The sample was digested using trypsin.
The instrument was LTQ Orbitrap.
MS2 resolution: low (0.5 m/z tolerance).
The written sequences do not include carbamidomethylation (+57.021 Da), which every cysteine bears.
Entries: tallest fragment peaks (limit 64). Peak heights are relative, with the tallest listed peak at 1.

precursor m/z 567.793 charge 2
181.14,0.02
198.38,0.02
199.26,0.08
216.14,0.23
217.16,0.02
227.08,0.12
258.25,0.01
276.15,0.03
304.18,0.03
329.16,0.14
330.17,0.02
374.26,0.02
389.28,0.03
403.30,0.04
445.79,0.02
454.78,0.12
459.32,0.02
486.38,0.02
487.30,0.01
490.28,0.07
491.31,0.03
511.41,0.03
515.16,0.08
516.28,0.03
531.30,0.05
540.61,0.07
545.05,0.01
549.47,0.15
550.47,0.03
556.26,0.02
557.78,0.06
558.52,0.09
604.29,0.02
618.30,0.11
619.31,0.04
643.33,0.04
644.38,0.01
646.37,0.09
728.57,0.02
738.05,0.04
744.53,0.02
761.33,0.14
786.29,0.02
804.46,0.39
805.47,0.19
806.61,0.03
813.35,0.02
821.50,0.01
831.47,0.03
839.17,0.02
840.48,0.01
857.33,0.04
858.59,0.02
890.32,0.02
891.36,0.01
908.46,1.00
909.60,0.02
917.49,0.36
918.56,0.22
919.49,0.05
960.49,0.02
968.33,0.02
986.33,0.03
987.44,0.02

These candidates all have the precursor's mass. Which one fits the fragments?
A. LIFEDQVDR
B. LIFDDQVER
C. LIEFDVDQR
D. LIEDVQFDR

Option B.

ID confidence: 99%
What each peak is: 304.18 is y2 +ER; 403.30 is y3 +V; 531.30 is y4 +Q; 646.37 is y5 +D; 761.33 is y6 +D; 908.46 is y7 +F; 454.78 is y7 2+; 511.41 is y8 2+ +I; 227.08 is b2 +LI; 604.29 is b5 +FDD; 831.47 is b7 +QV; 960.49 is b8 +E; 199.26 is a2; 909.60 is y7 isotope